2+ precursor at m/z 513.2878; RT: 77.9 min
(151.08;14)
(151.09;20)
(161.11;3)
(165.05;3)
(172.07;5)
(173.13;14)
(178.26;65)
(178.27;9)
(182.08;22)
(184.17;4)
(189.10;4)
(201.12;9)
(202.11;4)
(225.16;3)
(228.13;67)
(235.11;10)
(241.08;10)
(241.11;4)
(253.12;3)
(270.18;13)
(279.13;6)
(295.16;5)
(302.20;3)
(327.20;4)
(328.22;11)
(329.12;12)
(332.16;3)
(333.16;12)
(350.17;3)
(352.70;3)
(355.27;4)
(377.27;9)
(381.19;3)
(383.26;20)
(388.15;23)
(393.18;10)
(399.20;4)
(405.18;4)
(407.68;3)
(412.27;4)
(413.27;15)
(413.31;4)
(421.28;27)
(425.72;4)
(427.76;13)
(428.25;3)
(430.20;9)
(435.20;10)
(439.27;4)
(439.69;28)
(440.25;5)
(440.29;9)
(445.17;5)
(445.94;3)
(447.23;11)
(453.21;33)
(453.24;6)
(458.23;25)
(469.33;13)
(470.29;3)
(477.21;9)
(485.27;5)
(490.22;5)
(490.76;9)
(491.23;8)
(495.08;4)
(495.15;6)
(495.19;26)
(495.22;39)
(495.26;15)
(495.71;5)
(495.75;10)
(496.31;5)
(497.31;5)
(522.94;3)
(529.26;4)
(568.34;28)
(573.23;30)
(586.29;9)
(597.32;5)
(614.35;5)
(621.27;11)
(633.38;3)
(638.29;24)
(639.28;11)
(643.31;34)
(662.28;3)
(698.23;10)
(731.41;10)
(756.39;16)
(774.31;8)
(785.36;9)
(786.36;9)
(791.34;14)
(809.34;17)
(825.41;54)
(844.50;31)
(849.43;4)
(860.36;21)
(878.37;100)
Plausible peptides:
#1 GVILGGAYLY [99%]
Molecular formula: C50H76N10O13
Calculated mass: 1024.5593 Da
Precursor mass error: +1.7 ppm
Intensity explained: 18%
Bonds covered: 7 of 9
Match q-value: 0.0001
Source protein: Integral membrane protein 2B (ITM2B, Q9Y287)
Taxon: Homo sapiens
Neutral mass: 1024.561 Da
Fragment ions: 182.08 is y1; 270.18 is b3; 295.16 is y2; 355.27 is a4; 383.26 is b4; 440.29 is b5; 458.23 is y3; 497.31 is b6; 529.26 is y4; 568.34 is b7; 586.29 is y5; 643.31 is y6; 731.41 is b8; 756.39 is y7; 844.50 is b9

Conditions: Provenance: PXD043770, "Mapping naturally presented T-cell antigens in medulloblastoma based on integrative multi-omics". organism=Homo sapiens. The sample: material: brain tumor tissue; clinical group: medulloblastoma; extract: HLA class I immunoprecipitation (W6/32). The peptides under study were measured in the absence of a protease digestion step. Instrument and fragmentation method: Orbitrap Fusion Lumos, CID.